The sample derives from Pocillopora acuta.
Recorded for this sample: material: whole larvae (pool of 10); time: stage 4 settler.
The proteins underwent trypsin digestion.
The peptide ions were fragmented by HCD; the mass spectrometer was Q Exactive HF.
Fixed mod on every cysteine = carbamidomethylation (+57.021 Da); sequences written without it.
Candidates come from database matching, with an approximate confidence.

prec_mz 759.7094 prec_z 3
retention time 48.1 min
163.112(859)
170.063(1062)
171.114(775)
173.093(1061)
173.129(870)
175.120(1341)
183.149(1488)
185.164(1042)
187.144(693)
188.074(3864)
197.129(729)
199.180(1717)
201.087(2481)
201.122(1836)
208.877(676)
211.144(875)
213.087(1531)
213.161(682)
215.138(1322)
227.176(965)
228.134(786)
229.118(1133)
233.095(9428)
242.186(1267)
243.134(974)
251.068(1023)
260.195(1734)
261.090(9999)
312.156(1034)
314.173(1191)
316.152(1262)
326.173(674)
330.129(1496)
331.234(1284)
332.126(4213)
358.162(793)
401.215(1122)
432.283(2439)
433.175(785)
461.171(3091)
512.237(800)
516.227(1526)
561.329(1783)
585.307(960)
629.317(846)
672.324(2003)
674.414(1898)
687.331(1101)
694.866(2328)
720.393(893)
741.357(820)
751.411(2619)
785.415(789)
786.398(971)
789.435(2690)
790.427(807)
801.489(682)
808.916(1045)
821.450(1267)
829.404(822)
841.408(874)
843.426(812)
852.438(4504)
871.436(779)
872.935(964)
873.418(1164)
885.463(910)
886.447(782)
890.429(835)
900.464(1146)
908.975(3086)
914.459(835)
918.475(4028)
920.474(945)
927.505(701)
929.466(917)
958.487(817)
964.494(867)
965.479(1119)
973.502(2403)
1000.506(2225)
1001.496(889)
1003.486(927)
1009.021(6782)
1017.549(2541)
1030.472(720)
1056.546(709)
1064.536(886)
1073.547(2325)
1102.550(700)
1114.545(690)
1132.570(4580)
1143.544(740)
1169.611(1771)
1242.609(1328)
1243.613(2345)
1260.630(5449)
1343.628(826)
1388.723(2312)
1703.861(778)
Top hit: MEAEISDLKQDVEDLETALK [secure]
Mods: none; Molecular formula: C96H161N23O38S; Calculated monoisotopic mass: 2276.1094 Da; Explained intensity: 66%; Backbone bonds with an ion: 18 of 19; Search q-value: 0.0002; Measured neutral mass: 2276.106 Da; Stretches of unproven order: L19-K20
Peak labels:
173.093	TA internal
173.129	IS-CO internal
201.087	EA internal
201.122	IS internal
215.138	EI-CO internal
229.118	DL internal
233.095	a2
242.186	y2-H2O
243.134	EI internal
260.195	y2
261.090	b2
314.173	AEI internal
316.152	ISD internal
330.129	EAE internal
331.234	y3
332.126	b3
358.162	EDL internal
432.283	y4
433.175	a4
461.171	b4
561.329	y5
674.414	y6
694.866	y12²⁺
751.411	y13²⁺
789.435	y7
808.916	y14²⁺
843.426	y15-H2O²⁺
852.438	y15²⁺
900.464	y8-H2O
908.975	y16²⁺
918.475	y8
964.494	y17-H2O²⁺
973.502	y17²⁺
1000.506	y9-NH3
1009.021	y18²⁺
1017.549	y9
1064.536	y19-H2O²⁺
1073.547	y19²⁺
1114.545	y10-H2O
1132.570	y10
1242.609	y11-H2O
1243.613	y11-NH3
1260.630	y11
1388.723	y12
1703.861	y15